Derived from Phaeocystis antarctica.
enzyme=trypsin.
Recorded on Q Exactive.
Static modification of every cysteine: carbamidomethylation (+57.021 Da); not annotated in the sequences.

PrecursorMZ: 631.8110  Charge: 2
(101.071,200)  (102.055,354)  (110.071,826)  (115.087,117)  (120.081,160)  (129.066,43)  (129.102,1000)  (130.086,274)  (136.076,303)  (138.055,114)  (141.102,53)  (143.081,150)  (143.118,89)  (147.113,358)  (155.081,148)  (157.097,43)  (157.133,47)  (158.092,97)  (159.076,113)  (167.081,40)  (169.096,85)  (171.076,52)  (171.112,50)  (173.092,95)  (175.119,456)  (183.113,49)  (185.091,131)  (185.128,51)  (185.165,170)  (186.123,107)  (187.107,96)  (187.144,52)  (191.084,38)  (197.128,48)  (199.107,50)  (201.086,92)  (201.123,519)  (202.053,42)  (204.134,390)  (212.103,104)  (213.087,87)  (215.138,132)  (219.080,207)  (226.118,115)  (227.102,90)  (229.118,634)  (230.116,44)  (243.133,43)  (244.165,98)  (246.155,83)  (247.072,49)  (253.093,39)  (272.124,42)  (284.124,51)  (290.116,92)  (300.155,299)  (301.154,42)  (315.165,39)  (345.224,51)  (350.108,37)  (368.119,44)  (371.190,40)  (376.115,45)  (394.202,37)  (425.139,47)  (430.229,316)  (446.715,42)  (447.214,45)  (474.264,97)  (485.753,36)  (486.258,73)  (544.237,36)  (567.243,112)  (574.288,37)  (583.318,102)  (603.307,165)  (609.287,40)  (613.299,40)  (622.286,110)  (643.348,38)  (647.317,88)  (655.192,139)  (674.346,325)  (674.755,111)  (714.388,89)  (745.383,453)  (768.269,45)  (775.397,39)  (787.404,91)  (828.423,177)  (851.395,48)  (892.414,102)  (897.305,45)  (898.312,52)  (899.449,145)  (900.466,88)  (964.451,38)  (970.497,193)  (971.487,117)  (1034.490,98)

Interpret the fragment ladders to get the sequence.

The precursor at m/z 631.8110 with charge 2+ has a neutral mass of 1261.607 Da.

y ladder from the C-terminus, baseline water + proton = 19.018:
y1 175.119: +156.101 = R
y2 246.155: +71.036 = A
y3 345.224: +99.069 = V
y4 474.264: +129.040 = E
y5 603.307: +129.043 = E
y6 674.346: +71.039 = A
y7 745.383: +71.037 = A
y8 892.414: +147.031 = M(+15.99)
y10 1034.490: +142.076 = a mass that would fit A + A
From the final y ion to the whole peptide (MH+): 228.12 = perhaps D + L/I, or E + V (order unknown)

b ions, from the N-terminus, starting at a proton (1.007):
b2 229.118: +228.111 = perhaps D + L/I, or E + V, or M + P (order unknown)
b3 300.155: +71.037 = A
b4 371.190: +71.035 = A

Partial sequence: [228.111]AAM[Oxidation]AAEEVAR.

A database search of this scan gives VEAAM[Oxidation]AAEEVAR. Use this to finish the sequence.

228.111: VE, 228.111 by calculation
Total: 1261.597 Da calculated, 1261.607 Da from the precursor.

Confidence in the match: strong, 90%
Peak annotations:
| m/z | ion |
|---|---|
| 102.055 | Imm-E |
| 158.092 | y1-NH3 |
| 175.119 | y1 |
| 201.123 | a2 |
| 229.118 | b2 |
| 246.155 | y2 |
| 272.124 | int(EAA) |
| 290.116 | int(AAM[Oxidation]) |
| 300.155 | b3 |
| 345.224 | y3 |
| 371.190 | b4 |
| 446.715 | y8++ |
| 447.214 | y8++ M+1 |
| 474.264 | y4 |
| 603.307 | y5 |
| 674.346 | y6 |
| 745.383 | y7 |
| 828.423 | y8-CH4SO |
| 892.414 | y8 |
| 899.449 | y9-CH4SO |
| 970.497 | y10-CH4SO |
| 1034.490 | y10 |